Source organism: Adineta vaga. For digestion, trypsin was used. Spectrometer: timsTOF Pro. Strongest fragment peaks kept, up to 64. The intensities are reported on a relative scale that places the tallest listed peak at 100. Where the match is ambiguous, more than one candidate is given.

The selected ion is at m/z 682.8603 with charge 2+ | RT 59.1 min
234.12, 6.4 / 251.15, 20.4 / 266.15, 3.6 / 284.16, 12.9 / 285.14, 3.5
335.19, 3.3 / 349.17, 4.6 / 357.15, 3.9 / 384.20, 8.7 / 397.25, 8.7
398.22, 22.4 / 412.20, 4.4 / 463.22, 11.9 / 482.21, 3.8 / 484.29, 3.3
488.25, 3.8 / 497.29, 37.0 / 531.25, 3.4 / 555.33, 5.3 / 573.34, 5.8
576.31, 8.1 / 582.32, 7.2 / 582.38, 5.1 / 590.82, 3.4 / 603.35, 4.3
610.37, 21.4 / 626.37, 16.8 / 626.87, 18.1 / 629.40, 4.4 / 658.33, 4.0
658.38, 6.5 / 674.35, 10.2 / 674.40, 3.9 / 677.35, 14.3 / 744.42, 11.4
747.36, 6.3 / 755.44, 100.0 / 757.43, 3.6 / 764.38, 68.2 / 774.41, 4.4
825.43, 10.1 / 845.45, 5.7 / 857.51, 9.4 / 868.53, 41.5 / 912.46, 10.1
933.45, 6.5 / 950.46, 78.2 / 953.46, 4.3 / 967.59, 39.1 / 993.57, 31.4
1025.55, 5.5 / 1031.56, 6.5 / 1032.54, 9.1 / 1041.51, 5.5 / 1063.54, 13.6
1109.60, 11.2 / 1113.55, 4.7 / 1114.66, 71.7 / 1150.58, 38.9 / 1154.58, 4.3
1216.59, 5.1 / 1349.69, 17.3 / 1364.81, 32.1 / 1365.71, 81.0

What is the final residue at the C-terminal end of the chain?
K, that is, lysine.

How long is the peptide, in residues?
Residue count: 12.

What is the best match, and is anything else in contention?
- LTSLWSTLNDSK (99%)

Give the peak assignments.
  284.16 b(3)-H2O
  349.17 y(3)
  397.25 b(4)-H2O
  463.22 y(4)
  488.25 int. TSLW
  576.31 y(5)
  674.35 precursor-NH3²⁺
  677.35 y(6)
  747.36 y(7)-NH3
  764.38 y(7)
  950.46 y(8)
  1063.54 y(9)
  1150.58 y(10)
Probably mixed in: IHFVIPTTIAPR [z=2] - b(2) 251.15, b(3) 398.22, b(4) 497.29, b(5) 610.37, y(6) 658.38, y(7) 755.44, y(8) 868.53, y(9) 967.59, y(10) 1114.66